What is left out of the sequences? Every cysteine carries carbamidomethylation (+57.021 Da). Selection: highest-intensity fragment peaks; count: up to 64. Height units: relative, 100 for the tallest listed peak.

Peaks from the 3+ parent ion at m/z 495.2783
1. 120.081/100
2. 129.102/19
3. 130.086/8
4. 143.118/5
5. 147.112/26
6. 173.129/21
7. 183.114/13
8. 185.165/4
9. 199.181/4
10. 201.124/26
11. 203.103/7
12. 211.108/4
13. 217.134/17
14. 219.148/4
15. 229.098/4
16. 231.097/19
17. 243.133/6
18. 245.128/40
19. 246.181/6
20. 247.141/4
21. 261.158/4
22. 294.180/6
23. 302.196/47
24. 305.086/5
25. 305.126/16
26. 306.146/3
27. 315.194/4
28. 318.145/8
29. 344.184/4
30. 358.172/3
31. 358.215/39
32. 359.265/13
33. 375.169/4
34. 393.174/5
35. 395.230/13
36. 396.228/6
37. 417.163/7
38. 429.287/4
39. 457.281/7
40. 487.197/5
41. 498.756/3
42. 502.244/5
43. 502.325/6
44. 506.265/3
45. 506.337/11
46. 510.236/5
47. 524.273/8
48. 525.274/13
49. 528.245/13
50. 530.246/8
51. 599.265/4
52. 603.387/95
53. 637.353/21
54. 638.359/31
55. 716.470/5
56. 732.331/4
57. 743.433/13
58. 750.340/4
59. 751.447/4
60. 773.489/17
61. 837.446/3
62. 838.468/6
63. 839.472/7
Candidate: EVFSTFGIPFLVK
Match confidence: 0.99
Lower-ranked matches: none in contention
Mods: none
Monoisotopic mass: 1482.8123 Da
Precursor error: +0.6 ppm
Matched intensity: 60%
Cleavages seen: 7 of 12
From protein: Ubiquitin carboxyl-terminal hydrolase 7 (PSYICH_LOCUS1985, A0A9P0CJ07)
Protein positions: 1013-1025
Neutral mass: 1482.813 Da
Order taken from the database: E1-F6
Assignments:
- 120.081: imm(F)
- 129.102: y1-H2O
- 130.086: y1-NH3
- 147.112: y1
- 201.124: a2
- 211.108: b2-H2O
- 217.134: PF-CO internal
- 245.128: PF internal
- 246.181: y2
- 261.158: FL internal
- 302.196: y5²⁺
- 306.146: TFG internal
- 358.172: b3-H2O
- 358.215: IPF internal
- 359.265: y3
- 393.174: STFG internal
- 457.281: PFLV internal
- 506.337: y4
- 603.387: y5
- 716.470: y6
- 750.340: b7-H2O
- 773.489: y7

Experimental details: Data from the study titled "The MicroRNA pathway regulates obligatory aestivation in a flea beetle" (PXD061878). The sample under study is from Psylliodes chrysocephalus. The sample: material: whole body, adult females (pool of 4). For digestion, trypsin was used. Setup: Q Exactive, HCD.